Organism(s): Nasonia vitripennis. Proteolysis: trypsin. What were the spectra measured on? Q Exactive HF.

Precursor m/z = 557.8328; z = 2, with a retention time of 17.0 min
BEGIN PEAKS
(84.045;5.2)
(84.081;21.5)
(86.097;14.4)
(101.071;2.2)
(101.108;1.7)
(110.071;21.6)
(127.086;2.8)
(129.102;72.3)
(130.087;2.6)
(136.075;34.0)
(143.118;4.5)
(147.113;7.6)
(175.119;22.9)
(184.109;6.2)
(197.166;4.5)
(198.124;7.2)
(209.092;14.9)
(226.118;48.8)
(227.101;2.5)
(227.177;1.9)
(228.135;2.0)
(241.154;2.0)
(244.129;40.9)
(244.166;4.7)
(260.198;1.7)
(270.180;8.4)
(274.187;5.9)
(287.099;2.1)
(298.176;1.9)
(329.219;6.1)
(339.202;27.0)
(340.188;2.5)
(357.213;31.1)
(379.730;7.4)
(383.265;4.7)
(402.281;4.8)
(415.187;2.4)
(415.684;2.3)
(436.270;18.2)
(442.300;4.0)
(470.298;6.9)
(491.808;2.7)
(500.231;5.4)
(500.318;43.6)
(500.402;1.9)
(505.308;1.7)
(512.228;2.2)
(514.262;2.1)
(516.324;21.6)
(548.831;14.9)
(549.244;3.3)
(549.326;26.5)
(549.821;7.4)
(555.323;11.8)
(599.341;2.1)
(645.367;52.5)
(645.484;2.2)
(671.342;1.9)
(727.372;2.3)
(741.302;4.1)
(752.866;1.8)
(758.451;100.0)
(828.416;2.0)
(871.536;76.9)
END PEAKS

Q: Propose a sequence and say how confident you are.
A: DKLLENKVR [0.99]

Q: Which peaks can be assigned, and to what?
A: 84.045 imm. E-H2O, 84.081 imm. K-NH3, 86.097 imm. L/I, 101.108 imm. K, 175.119 y1, 226.118 b2-H2O, 227.101 b2-NH3, 227.177 int(LL), 244.129 b2, 274.187 y2, 329.219 a3, 339.202 b3-H2O, 340.188 b3-NH3, 357.213 b3, 379.730 y6++, 402.281 y3, 436.270 y7++, 442.300 a4, 470.298 b4, 491.808 y8-NH3++, 500.318 y8++, 516.324 y4, 548.831 p-H2O++, 599.341 b5, 645.367 y5, 758.451 y6, 871.536 y7

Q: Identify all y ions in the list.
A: y1, y2, y3, y4, y5, y6, y7 and y8.

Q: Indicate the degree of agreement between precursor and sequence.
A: Since the calculated m/z is 557.8326, the error works out to +0.4 ppm.

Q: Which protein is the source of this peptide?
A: 60S acidic ribosomal protein P0 (100114285, A0A7M7QVV3), residues 100 to 108.